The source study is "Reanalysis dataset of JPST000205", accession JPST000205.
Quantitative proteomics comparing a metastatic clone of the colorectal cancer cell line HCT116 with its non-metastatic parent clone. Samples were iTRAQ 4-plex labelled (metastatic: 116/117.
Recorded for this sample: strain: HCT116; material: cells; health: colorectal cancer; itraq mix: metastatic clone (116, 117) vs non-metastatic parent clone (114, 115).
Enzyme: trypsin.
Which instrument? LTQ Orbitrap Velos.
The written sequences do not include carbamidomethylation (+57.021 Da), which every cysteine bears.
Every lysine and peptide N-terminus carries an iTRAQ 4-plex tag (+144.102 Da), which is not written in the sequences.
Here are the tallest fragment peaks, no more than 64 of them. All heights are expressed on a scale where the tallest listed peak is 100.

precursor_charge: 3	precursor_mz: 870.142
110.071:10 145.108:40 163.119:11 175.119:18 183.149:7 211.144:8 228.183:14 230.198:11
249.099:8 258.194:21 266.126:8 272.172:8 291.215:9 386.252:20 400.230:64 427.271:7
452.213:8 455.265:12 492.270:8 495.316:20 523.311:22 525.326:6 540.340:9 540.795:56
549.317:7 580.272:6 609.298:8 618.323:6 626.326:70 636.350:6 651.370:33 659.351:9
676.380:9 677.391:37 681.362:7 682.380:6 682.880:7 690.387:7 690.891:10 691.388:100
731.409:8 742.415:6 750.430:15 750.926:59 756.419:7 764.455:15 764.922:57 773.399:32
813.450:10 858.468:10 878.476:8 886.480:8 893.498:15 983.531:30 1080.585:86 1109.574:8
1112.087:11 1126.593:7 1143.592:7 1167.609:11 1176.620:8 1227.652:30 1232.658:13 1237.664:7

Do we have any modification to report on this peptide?
Negative.

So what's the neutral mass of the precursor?
By the relation M = (m/z − 1.00728) × 3, M is 2607.404 Da.

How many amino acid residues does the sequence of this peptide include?
Number of residues: 20.

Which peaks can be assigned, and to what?
175.119 y1; 400.230 y4; 626.326 y6; 773.399 y7; 886.480 y8; 983.531 y9; 492.270 y9(2+); 1080.585 y10; 540.795 y10(2+); 1227.652 y11; 750.430 y12(2+); 858.468 y14(2+); 1112.087 y18(2+); 258.194 b1; 386.252 b2; 523.311 b3; 651.370 b4; 764.455 b5; 893.498 b6; 1109.574 b8; 691.388 b9(2+); 764.922 b10(2+); 813.450 b11(2+); 609.298 y6-NH3; 1167.609 y19-NH3(2+); 682.380 b9-H2O(2+); 682.880 b9-NH3(2+); 230.198 a1; 495.316 a3; 183.149 PL-CO internal; 211.144 PL internal; 266.126 QH internal; 452.213 PEGPA internal; 455.265 FPPL internal; 549.317 EKF internal; 618.323 ESEK internal; 636.350 SEKF internal; 681.362 PPLFPE internal; 110.071 immonium H; 145.108 intact tag

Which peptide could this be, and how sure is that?
* IQHQLESEKFPPLFPEGPAR [very strong]

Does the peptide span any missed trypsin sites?
Total missed: 1 (after K9).